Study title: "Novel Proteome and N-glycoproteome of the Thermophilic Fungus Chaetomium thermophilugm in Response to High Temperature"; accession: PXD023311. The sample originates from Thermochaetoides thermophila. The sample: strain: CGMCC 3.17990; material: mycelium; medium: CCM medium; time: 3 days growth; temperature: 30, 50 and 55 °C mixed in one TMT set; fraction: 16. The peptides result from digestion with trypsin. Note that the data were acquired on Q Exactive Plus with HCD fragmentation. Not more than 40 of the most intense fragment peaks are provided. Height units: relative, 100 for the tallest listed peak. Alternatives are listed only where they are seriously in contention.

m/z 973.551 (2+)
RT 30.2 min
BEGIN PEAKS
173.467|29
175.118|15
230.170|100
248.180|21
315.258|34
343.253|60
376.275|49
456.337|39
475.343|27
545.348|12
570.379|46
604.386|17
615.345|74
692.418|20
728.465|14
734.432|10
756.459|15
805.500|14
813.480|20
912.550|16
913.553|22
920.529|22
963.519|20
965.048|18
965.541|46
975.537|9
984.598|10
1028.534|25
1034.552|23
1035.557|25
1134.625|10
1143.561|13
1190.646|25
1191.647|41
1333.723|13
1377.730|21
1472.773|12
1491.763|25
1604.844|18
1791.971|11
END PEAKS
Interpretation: (+229.16)-IINWGVATEEEVK(+229.16) - 0.99
Mods: a TMT 6/10/11-plex tag on the N-terminus and a TMT 6/10/11-plex tag on K13; Chemical formula: C83[13C]8H146N18[15N]2O26; Monoisotopic mass: 1945.0926 Da; Backbone bonds with an ion: 10 of 12; Organism: Chaetomium thermophilum; Residues the ladder does not order: T8-E10
Annotated peaks: {"376.275": "y1", "475.343": "y2", "604.386": "y3", "963.519": "y6", "1034.552": "y7", "1190.646": "y9", "343.253": "b1", "456.337": "b2", "570.379": "b3", "756.459": "b4", "813.480": "b5", "912.550": "b6", "315.258": "a1", "728.465": "a4", "230.170": "intact tag", "1035.557": "y7+i"}